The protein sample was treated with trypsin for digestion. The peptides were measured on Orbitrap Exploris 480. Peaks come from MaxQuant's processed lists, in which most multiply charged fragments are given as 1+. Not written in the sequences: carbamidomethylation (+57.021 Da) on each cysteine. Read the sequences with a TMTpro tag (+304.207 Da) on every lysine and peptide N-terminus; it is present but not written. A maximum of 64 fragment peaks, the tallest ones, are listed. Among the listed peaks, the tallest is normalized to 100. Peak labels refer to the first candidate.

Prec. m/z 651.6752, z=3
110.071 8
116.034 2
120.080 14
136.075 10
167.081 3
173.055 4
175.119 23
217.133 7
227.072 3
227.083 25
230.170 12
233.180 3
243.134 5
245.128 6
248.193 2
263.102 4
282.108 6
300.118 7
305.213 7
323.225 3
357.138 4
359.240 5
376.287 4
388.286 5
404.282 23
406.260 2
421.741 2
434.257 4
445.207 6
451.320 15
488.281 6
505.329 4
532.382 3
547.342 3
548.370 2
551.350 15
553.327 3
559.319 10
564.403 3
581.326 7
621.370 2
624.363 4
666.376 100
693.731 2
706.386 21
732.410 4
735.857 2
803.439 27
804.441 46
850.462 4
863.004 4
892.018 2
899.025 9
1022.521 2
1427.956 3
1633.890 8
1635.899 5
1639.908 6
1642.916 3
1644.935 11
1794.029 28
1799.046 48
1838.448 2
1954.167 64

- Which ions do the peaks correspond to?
  y_1 +R	175.119
y_3 +IA	359.240
y_4 +E	488.281
y_5 +A	559.319
y_6 +F	706.386
y_7 +P	803.439
b_1 +V	404.282
b_2 +F	551.350
b_3 +D	666.376
b_5 +PS	850.462
a_1	376.287
DPS-H2O internal	282.108
DPS internal	300.118
PSDG internal	357.138
PFAE internal	445.207
imm. F	120.080
tag ion	305.213

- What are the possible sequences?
  VFDPSDGQPFAEIAR (firm, 99%)

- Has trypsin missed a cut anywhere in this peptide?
  Zero.

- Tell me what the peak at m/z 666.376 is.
  m/z 666.376, ion b_3, the first 3 residues (VFD), charge 1+.

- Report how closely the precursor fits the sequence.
  The computed m/z is 651.6728; the error is therefore +3.8 ppm.